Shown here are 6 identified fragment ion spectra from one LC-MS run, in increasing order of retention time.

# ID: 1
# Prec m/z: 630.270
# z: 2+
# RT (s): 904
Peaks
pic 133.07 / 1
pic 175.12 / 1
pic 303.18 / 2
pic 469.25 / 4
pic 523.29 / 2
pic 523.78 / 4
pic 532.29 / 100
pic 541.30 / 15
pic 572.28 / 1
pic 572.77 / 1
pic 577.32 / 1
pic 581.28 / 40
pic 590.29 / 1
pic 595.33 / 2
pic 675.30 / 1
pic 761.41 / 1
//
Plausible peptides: {"[+42.0106]-AS[+79.9663]QKRPS[+79.9663]QR": 0.90}
Modifications: acetylation on the N-terminus, phosphorylation on S2 and phosphorylation on S7
Chemical formula: C44H80N18O21P2
Peak labels: 581.28 p-H3PO4++, 469.25 y4-H3PO4, 595.33 b5-H3PO4, 303.18 y2, 175.12 y1, 675.30 b5-H2O

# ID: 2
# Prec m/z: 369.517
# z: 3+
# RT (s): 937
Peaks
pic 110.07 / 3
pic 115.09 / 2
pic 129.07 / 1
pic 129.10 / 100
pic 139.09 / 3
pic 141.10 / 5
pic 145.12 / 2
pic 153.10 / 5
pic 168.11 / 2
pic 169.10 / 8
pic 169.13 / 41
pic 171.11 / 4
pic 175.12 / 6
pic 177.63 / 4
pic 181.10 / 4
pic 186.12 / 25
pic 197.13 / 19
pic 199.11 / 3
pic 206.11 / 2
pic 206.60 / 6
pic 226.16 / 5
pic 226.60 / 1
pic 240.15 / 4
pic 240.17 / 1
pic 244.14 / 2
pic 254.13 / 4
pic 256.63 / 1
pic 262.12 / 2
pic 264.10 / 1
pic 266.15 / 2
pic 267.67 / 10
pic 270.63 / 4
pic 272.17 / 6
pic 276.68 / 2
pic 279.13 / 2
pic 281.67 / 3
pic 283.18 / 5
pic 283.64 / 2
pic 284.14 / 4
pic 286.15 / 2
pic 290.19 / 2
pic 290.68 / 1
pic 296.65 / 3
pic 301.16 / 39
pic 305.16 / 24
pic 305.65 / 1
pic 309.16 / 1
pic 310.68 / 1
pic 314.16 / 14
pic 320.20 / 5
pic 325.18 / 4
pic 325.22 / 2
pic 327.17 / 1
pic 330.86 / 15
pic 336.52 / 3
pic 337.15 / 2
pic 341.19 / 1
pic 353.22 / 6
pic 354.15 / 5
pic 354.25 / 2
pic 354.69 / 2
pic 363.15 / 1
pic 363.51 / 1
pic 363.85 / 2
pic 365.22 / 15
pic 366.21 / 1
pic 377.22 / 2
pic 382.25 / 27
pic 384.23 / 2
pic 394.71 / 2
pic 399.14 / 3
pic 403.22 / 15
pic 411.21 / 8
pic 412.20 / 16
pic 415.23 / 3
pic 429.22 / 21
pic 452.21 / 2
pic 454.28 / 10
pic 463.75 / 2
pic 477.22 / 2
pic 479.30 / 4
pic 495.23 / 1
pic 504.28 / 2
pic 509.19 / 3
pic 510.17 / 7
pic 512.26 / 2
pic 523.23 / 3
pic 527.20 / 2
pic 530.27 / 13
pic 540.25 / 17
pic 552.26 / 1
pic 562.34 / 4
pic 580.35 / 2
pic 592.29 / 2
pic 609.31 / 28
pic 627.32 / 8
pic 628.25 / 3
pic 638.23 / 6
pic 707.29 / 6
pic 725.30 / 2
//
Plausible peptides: {"GKPVPTQGS[+79.9663]R": 0.99}
Modifications: phosphorylation on S9
Chemical formula: C43H76N15O17P
Peak labels: 301.16 y3-H3PO4, 382.25 b4, 186.12 b2, 429.22 y4-H3PO4, 365.22 b4-NH3, 314.16 y6-H3PO4++, 530.27 y5-H3PO4, 627.32 y6-H3PO4, 169.10 b2-NH3, 510.17 y4-NH3, 707.29 y6-H2O, 175.12 y1, 283.18 b3, 354.15 y6-H2O++, 240.15 b5++, 562.34 b6-H2O, 479.30 b5, 509.19 y4-H2O, 399.14 y3, 281.67 b6-H2O++, 628.25 y5, 725.30 y6, 354.25 a4, 452.21 y8-H2O++, 325.22 KPV internal, 266.15 b3-NH3, 580.35 b6, 527.20 y4, 168.11 b2-H2O, 244.14 y2-H3PO4, 309.16 PTQ-H2O internal, 327.17 PTQ internal, 290.68 b6++, 363.51 p-H2O+++, 264.10 y4++, 363.15 y6++

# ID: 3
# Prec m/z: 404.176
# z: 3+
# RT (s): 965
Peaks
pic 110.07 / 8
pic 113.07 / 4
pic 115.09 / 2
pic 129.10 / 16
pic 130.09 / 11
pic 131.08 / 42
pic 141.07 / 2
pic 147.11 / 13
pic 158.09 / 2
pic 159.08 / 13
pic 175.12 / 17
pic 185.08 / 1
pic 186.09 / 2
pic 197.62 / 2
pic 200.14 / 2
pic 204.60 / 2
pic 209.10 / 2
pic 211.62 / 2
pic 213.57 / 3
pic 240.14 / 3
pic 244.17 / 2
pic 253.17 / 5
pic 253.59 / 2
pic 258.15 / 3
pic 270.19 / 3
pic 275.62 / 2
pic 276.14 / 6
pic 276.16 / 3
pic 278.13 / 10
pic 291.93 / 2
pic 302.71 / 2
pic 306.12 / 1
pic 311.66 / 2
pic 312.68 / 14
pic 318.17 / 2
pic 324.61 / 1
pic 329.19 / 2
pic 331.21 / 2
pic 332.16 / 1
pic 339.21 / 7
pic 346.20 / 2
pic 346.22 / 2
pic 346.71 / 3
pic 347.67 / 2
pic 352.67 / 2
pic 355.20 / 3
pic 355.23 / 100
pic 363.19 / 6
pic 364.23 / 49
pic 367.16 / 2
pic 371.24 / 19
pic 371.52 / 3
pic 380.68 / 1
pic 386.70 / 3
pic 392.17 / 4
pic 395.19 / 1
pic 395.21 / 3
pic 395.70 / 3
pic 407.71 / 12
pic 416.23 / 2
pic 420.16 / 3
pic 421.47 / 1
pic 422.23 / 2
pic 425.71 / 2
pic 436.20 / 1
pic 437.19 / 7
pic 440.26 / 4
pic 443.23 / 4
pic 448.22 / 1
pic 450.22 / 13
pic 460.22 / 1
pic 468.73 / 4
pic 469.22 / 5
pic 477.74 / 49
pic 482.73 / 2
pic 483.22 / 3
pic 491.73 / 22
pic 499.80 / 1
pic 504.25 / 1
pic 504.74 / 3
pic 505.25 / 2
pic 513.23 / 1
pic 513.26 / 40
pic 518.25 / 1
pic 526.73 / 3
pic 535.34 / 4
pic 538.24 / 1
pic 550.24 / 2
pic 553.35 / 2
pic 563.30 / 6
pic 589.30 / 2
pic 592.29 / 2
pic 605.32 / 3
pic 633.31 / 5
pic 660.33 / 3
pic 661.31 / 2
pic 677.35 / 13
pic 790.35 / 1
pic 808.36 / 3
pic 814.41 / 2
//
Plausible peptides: {"SAS[+79.9663]AHNLSSEK": 0.99}
Modifications: phosphorylation on S3
Chemical formula: C45H76N15O22P
Peak labels: 477.74 y9-H3PO4++, 131.08 a2, 513.26 y10-H3PO4++, 129.10 y1-H2O, 450.22 y4, 677.35 y6, 147.11 y1, 159.08 b2, 407.71 y7++, 130.09 y1-NH3, 110.07 imm. H, 363.19 y3, 563.30 y5, 443.23 y8++, 526.73 y9++, 276.16 y2, 258.15 y2-H2O, 371.52 p-H3PO4+++, 141.07 b2-H2O, 814.41 y7, 275.62 b6-H3PO4++, 550.24 b6-H3PO4, 332.16 b7-H3PO4++, 436.20 b5-H3PO4, 324.61 b6++

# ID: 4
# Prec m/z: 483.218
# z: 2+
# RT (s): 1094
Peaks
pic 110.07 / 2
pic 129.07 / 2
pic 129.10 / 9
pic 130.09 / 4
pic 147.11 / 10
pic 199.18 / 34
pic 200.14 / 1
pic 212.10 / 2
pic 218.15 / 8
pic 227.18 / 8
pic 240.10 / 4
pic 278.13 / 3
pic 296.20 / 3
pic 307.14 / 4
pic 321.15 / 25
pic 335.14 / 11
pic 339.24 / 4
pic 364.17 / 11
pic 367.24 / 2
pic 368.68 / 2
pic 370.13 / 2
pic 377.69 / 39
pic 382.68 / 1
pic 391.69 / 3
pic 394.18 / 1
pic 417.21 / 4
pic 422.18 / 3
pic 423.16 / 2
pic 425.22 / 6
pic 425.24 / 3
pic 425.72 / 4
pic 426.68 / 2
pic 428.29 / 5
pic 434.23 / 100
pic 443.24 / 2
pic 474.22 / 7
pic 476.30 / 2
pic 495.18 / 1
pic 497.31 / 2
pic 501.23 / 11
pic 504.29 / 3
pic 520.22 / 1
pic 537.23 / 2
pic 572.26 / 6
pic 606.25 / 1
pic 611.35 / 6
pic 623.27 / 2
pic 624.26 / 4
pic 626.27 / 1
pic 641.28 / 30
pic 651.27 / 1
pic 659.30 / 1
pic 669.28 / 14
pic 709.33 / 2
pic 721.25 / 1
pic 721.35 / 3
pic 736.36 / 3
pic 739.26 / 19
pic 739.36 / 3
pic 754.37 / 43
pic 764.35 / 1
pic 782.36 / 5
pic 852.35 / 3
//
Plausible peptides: {"IIS[+79.9663]AHGC[+57.0215]K": 0.99}
Modifications: phosphorylation on S3 and carbamidomethylation on C7
Chemical formula: C37H65N12O14PS
Peak labels: 434.23 p-H3PO4++, 754.37 y7-H3PO4, 377.69 y7-H3PO4++, 199.18 a2, 641.28 b6-H2O, 321.15 b6-H2O++, 739.26 y6, 501.23 y4, 364.17 y3, 147.11 y1, 129.10 y1-H2O, 227.18 b2, 572.26 y5, 130.09 y1-NH3, 307.14 y2, 296.20 b3-H3PO4, 721.35 b7-H3PO4, 504.29 b5-H3PO4, 852.35 y7, 370.13 y6++, 367.24 b4-H3PO4, 426.68 y7++, 110.07 imm. H, 659.30 b6, 394.18 b3, 721.25 y6-H2O

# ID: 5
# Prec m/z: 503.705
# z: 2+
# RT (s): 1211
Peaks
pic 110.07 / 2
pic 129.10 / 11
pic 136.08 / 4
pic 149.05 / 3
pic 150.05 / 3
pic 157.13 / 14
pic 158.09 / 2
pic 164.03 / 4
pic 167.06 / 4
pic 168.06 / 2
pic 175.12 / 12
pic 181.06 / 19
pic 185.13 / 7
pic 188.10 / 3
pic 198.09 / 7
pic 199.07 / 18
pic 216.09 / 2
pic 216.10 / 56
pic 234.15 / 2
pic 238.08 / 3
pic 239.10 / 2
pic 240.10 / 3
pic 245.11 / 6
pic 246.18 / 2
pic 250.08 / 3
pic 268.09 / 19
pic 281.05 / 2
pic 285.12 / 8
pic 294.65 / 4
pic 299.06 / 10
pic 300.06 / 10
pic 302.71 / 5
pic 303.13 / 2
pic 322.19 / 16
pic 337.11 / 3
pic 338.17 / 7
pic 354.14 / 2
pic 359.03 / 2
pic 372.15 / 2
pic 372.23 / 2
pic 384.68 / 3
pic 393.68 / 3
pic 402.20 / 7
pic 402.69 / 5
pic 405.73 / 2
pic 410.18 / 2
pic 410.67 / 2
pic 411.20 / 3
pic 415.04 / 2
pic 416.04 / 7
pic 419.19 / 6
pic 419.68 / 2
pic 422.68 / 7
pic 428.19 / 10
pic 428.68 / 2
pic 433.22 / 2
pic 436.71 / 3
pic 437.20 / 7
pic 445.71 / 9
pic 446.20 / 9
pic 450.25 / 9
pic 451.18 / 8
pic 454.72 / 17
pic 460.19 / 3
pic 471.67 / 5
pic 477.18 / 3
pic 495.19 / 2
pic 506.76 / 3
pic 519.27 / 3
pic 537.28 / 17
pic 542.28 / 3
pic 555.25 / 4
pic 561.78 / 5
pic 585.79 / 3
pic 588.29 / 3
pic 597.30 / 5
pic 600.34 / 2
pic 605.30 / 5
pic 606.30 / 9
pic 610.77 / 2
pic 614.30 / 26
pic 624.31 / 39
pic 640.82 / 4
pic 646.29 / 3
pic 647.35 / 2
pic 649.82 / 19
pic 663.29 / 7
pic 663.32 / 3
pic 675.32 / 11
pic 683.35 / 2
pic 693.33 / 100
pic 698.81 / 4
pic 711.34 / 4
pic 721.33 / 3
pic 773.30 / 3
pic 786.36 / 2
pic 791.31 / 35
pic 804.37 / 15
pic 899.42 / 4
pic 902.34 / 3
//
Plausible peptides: {"SQS[+79.9663]SSQFR": 0.95}
Modifications: phosphorylation on S3
Chemical formula: C37H60N13O18P
Peak labels: 693.33 y6-H3PO4, 216.10 b2, 624.31 y5, 791.31 y6, 199.07 b2-NH3, 537.28 y4, 454.72 p-H3PO4++, 322.19 y2, 175.12 y1, 606.30 y5-H2O, 450.25 y3, 451.18 y7-H2O++, 285.12 b3-H3PO4, 198.09 b2-H2O, 902.34 y7-NH3, 411.20 y7-H3PO4++, 188.10 a2, 519.27 y4-H2O, 460.19 y7++, 773.30 y6-H2O, 372.15 b4-H3PO4, 495.19 p-NH3++, 158.09 y1-NH3, 303.13 SSQ internal, 433.22 y3-NH3

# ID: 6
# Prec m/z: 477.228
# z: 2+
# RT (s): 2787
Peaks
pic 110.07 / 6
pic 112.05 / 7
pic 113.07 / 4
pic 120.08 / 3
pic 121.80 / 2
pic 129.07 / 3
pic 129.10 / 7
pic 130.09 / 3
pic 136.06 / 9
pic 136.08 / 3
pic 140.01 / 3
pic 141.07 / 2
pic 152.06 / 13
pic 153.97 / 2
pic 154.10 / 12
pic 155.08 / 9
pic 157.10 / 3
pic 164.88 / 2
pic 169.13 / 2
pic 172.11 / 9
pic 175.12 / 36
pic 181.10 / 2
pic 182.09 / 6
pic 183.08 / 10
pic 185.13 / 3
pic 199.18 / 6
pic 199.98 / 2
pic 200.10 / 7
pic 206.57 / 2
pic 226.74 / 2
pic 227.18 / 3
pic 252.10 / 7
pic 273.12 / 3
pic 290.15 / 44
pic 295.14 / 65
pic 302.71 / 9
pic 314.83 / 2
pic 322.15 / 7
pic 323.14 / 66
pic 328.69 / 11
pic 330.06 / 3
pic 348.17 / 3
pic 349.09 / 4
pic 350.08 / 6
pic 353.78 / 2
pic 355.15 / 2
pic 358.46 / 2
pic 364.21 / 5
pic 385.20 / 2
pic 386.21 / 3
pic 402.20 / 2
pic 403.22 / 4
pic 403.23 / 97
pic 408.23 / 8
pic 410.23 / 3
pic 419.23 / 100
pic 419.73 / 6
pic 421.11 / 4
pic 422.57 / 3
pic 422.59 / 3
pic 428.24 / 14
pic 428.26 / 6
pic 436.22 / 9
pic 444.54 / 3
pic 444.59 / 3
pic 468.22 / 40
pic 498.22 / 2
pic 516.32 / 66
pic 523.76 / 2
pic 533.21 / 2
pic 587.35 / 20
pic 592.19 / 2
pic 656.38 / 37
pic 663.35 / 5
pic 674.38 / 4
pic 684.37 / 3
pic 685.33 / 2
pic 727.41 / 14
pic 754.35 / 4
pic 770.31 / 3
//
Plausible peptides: {"QAS[+79.9663]ALIDR": 0.90}
Modifications: phosphorylation on S3
Chemical formula: C36H65N12O16P
Peak labels: 403.23 y3, 516.32 y4, 290.15 y2, 468.22 p-H2O++, 656.38 y6-H3PO4, 175.12 y1, 587.35 y5, 428.24 p-H3PO4++, 727.41 y7-H3PO4, 328.69 y6-H3PO4++, 183.08 b2-NH3, 172.11 a2, 200.10 b2, 350.08 b3-NH3, 182.09 b2-H2O, 199.18 LI-CO internal, 364.21 y7-H3PO4++, 754.35 y6, 421.11 b4-NH3, 349.09 b3-H2O, 185.13 AL internal, 273.12 y2-NH3, 386.21 y3-NH3, 227.18 LI internal, 533.21 b5-H2O

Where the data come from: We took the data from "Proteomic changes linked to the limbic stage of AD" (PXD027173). This sample is of Homo sapiens origin. Postmortem brain regions affected in the limbic stage of Alzheimer's disease (Braak III-IV) were compared with control brains by global proteomics, acetylation stoichiometry and phosphoproteomics. The regions are total hippocampus, CA1, entorhinal cortex and perirhinal cortex. Only 7 runs are deposited here, all from Alzheimer's disease tissue, mostly phosphoproteome runs. Sample conditions: material: brain tissue, perirhinal cortex; clinical group: Alzheimer's disease (Braak stage III-IV); extract: Fe(III)-IMAC phosphopeptide enrichment. Protease: trypsin. Fragment spectra were generated by HCD and measured on Q Exactive HF.